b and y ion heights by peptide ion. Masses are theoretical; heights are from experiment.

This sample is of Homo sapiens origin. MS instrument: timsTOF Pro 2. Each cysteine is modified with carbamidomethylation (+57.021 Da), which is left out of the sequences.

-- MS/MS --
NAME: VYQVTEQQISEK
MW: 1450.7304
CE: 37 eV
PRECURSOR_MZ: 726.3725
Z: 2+
263.139: 32.6 <b2>
363.187: 30.6 <y3>
391.198: 100.0 <b3>
476.271: 33.4 <y4>
604.330: 38.2 <y5>
720.356: 20.7 <b6>
732.389: 45.9 <y6>
848.415: 36.5 <b7>
861.431: 33.4 <y7>
962.479: 49.0 <y8>
1061.547: 35.1 <y9>
1189.606: 32.6 <y10>

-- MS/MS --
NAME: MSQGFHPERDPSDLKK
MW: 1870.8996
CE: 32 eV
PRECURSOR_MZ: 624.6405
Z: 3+
347.138: 65.4 <b3>
388.292: 66.2 <y3>
404.160: 33.1 <b4>
535.745: 65.0 <b9^2+>
551.228: 20.7 <b5>
590.351: 45.9 <y5>
592.817: 63.9 <y10^2+>
593.259: 80.5 <b10^2+>
661.347: 100.0 <y11^2+>
687.404: 36.1 <y6>
688.287: 47.4 <b6>
734.881: 53.8 <y12^2+>
742.815: 57.5 <b13^2+>
763.392: 55.6 <y13^2+>
785.340: 61.7 <b7>
799.357: 36.8 <b14^2+>
827.421: 86.9 <y14^2+>
863.404: 36.5 <b15^2+>
870.937: 54.2 <y15^2+>
914.383: 58.3 <b8>

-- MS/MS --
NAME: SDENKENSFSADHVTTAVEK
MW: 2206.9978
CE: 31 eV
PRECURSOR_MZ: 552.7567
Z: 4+
276.155: 69.1 <y2>
374.216: 80.1 <y7^2+>
375.224: 54.7 <y3>
446.261: 100.0 <y4>
500.259: 61.7 <y9^2+>
526.220: 75.1 <b9^2+>
535.777: 98.0 <y10^2+>
547.309: 93.6 <y5>
569.736: 63.2 <b10^2+>
574.247: 41.8 <b5>
579.293: 93.0 <y11^2+>
648.356: 90.5 <y6>
696.344: 58.7 <y13^2+>
703.289: 84.6 <b6>
747.425: 78.6 <y7>
753.365: 92.5 <y14^2+>
780.832: 24.9 <b14^2+>
817.332: 48.3 <b7>
817.886: 62.2 <y15^2+>
831.356: 80.6 <b15^2+>
884.484: 82.6 <y8>
904.364: 46.3 <b8>

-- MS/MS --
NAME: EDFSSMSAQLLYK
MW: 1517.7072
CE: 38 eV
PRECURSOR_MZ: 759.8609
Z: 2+
245.077: 100.0 <b2>
310.176: 40.6 <y2>
392.145: 50.6 <b3>
423.260: 43.8 <y3>
479.177: 25.7 <b4>
536.344: 49.1 <y4>
566.209: 22.7 <b5>
664.403: 51.9 <y5>
697.250: 22.9 <b6>
735.440: 47.9 <y6>
784.282: 25.7 <b7>
822.472: 73.0 <y7>
953.512: 36.8 <y8>
983.378: 6.0 <b9>
1040.544: 41.1 <y9>
1096.462: 24.2 <b10>
1127.577: 45.1 <y10>
1209.546: 16.6 <b11>
1274.645: 28.0 <y11>